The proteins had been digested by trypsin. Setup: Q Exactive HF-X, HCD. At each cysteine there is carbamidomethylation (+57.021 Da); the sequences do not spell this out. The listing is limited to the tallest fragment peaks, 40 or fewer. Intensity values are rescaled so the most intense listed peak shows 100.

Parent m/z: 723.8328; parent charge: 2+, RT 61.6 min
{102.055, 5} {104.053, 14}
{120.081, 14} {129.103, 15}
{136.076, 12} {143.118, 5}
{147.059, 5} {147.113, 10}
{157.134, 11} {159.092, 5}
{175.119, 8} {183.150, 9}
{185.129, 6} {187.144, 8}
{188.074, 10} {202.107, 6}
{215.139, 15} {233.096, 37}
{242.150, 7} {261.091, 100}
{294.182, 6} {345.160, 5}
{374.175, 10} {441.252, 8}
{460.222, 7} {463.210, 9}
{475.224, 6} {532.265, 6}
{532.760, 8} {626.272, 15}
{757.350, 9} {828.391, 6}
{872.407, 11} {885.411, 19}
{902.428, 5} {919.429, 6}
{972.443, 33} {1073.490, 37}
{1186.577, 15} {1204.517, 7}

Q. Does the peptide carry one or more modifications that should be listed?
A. The answer is no.

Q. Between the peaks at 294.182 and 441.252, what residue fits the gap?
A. It works out to 147.070, which fits phenylalanine (F) (residue mass 147.068).

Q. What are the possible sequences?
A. MEITSGASNDFFK, 99%

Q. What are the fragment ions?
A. {"261.09": "b(2)", "1073.49": "y(10)", "233.10": "a(2)", "972.44": "y(9)", "885.41": "y(8)", "215.14": "internal IT", "129.10": "y(1)-H2O", "1186.58": "y(11)", "104.05": "imm. M", "120.08": "imm. F", "374.18": "b(3)", "147.11": "y(1)", "757.35": "y(6)", "441.25": "y(3)", "187.14": "internal IT-CO", "294.18": "y(2)", "828.39": "y(7)", "475.22": "b(4)", "102.06": "imm. E"}

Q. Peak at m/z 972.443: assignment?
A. The peak at m/z 972.443 is y(9): the last 9 residues (SGASNDFFK), charge 1+.